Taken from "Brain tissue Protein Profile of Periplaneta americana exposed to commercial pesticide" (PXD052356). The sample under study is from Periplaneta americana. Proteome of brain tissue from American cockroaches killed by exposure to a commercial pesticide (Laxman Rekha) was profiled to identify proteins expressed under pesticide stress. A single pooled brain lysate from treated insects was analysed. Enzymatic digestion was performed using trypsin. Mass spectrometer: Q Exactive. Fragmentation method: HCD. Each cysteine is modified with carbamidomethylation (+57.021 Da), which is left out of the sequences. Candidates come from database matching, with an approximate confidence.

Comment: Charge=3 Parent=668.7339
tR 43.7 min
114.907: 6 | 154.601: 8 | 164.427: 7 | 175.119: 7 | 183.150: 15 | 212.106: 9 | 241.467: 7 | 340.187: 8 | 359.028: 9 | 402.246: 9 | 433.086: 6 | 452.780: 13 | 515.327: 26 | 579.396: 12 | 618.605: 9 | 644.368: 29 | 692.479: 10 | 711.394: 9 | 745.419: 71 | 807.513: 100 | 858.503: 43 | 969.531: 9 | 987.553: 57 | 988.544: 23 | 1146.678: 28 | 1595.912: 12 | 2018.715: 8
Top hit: LRIPVLDPLEITEINIR, 99%
Modified residues: none
Elemental formula: C91H158N24O26
Calculated mass: 2003.1779 Da
Precursor mass error: +1.0 ppm
Share of listed intensity explained: 77%
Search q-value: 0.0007
Protein's organism: Periplaneta americana
Observed mass: 2003.180 Da
Annotated peaks: {"y1": 175.119, "y3": 402.246, "y4": 515.327, "y5": 644.368, "y6": 745.419, "y7": 858.503, "y8": 987.553, "b5": 579.396, "b6": 692.479, "b7": 807.513, "b8²⁺": 452.780, "b10": 1146.678, "y8-H2O": 969.531, "PLE internal": 340.187}